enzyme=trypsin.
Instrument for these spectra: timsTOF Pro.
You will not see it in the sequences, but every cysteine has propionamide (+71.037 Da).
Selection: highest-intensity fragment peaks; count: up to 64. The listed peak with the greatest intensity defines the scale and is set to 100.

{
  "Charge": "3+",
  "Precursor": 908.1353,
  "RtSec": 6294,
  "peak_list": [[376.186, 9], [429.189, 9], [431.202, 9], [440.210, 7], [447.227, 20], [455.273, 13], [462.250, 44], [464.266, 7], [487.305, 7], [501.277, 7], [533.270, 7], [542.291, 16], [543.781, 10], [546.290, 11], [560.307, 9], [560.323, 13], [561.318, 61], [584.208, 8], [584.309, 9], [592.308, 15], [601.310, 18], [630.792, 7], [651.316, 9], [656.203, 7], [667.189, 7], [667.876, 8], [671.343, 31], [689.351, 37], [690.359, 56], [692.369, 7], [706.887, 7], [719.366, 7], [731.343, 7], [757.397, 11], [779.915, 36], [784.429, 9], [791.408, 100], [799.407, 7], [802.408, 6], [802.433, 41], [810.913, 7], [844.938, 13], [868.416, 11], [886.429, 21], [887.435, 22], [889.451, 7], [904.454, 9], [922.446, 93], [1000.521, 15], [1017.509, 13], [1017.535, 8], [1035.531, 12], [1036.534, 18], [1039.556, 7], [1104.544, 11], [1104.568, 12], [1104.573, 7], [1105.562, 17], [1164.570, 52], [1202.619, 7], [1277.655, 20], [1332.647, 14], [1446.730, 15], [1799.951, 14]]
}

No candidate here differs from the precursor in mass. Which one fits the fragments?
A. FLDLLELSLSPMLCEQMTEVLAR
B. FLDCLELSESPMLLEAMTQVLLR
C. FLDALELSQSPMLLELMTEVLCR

C - FLDALELSQSPMLLELMTEVLCR. Matched b and y ions: 1 for A, 1 for B and 16 for C.

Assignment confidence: high
Ions assigned: b3 at 376.186, b4 at 447.227, y3 at 462.250, b5-18 at 542.291, b5 at 560.307, y4 at 561.318, int PMLLE at 584.309, b6-18 at 671.343, b6 at 689.351, y5 at 690.359, b7-18 at 784.429, y6 at 791.408, b7 at 802.433, y7 at 922.446, y8-18 at 1017.509, b9 at 1017.535, y8 at 1035.531, b10 at 1104.568, b10 isotope at 1105.562, y9 at 1164.570, y10 at 1277.655, b12 at 1332.647